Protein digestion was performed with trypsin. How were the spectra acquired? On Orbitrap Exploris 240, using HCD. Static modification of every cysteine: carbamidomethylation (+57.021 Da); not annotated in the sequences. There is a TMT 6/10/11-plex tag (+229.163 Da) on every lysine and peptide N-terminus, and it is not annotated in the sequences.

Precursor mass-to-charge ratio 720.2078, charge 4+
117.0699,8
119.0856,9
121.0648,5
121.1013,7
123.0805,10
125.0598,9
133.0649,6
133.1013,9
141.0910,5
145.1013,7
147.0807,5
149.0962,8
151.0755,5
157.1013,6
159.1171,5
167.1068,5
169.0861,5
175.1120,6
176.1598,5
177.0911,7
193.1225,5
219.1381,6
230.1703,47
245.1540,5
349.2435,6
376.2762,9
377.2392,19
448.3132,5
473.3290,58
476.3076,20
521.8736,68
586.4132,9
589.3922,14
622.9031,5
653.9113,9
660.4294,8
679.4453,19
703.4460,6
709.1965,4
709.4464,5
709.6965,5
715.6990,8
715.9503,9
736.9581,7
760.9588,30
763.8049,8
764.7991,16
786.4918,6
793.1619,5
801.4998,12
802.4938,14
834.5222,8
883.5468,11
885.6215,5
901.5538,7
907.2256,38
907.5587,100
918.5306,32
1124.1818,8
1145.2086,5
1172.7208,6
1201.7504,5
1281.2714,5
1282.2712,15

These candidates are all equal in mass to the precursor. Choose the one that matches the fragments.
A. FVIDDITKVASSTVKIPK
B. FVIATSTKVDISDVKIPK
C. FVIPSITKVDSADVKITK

FVIATSTKVDISDVKIPK, labeled B. How many b and y ions does each candidate match? 15 for A, 23 for B and 10 for C.

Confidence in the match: 99%
Marked peaks:
- 376.2762: y1
- 473.3290: y2
- 586.4132: y3
- 521.8736: y5 2+
- 622.9031: y7 2+
- 679.4453: y8 2+
- 736.9581: y9 2+
- 786.4918: y10 2+
- 1145.2086: y15 2+
- 763.8049: y15 3+
- 1201.7504: y16 2+
- 801.4998: y16 3+
- 834.5222: y17 3+
- 377.2392: b1
- 476.3076: b2
- 589.3922: b3
- 660.4294: b4
- 653.9113: b8 2+
- 703.4460: b9 2+
- 760.9588: b10 2+
- 918.5306: b13 2+
- 764.7991: b15 3+
- 802.4938: b16 3+
- 349.2435: a1
- 448.3132: a2
- 715.6990: parent-H2O 4+
- 715.9503: parent-NH3 4+
- 230.1703: cleaved tag